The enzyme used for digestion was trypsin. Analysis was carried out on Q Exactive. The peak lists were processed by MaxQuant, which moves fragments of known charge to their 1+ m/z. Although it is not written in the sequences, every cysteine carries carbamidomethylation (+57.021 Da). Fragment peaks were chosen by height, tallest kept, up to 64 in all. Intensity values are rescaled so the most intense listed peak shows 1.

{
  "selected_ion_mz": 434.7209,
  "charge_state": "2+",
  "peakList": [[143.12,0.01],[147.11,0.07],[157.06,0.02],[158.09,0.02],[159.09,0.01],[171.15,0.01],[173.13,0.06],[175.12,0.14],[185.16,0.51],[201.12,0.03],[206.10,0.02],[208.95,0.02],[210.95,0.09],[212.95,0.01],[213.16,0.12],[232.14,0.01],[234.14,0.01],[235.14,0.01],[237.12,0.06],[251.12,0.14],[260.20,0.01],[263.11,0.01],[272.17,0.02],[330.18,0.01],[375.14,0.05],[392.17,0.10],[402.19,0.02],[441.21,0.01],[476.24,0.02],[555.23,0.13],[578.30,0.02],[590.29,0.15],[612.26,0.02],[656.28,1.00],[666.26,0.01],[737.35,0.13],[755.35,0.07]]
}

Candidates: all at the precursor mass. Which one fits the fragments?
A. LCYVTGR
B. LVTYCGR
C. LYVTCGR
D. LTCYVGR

B fits best. Compare the matched b and y ions: 3 for A, 7 for B, 4 for C and 3 for D.

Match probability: 99%
Fragment ions: y5 (656.28) | a2 (185.16) | y1 (175.12) | y4 (555.23) | b2 (213.16) | y3 (392.17) | y6 (755.35) | int. VT-CO (173.13) | y3-NH3 (375.14) | int. VT (201.12) | y1-NH3 (158.09) | y2 (232.14)